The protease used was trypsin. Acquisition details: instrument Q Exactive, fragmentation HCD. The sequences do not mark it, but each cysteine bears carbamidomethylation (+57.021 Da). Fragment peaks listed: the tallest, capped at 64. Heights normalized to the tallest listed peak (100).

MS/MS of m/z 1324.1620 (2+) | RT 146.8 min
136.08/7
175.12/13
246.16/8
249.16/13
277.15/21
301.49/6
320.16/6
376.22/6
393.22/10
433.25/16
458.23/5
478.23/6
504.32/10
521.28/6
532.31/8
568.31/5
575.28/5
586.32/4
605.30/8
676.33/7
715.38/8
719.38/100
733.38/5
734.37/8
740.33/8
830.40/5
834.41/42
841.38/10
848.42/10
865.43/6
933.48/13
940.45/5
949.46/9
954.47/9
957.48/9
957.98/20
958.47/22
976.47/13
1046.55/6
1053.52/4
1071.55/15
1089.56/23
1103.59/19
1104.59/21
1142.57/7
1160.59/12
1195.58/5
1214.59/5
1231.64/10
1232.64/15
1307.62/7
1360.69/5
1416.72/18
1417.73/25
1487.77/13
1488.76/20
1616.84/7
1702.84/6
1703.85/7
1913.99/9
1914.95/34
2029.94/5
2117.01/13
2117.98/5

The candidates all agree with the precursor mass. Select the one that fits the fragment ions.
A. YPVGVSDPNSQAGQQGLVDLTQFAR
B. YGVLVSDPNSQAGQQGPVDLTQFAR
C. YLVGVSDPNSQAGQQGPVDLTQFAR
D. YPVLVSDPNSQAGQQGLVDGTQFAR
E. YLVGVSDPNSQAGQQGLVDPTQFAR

YLVGVSDPNSQAGQQGLVDPTQFAR, choice E. Number of matched b and y ions: 4 for A, 15 for B, 16 for C, 4 for D and 19 for E.

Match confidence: firm, 98%
Peak annotations: y1 (175.12); y2 (246.16); y3 (393.22); y4 (521.28); y6 (719.38); y7 (834.41); y8 (933.48); y9 (1046.55); y10 (1103.59); y11 (1231.64); y13 (1416.72); y14 (1487.77); y16 (1702.84); y18++ (957.48); b2 (277.15); b3 (376.22); b4 (433.25); b5 (532.31); b7 (734.37); a2 (249.16); a5 (504.32); Y immonium (136.08); y18++ 13C (957.98); y10 13C (1104.59); y13 13C (1417.73); y14 13C (1488.76); y16 13C (1703.85)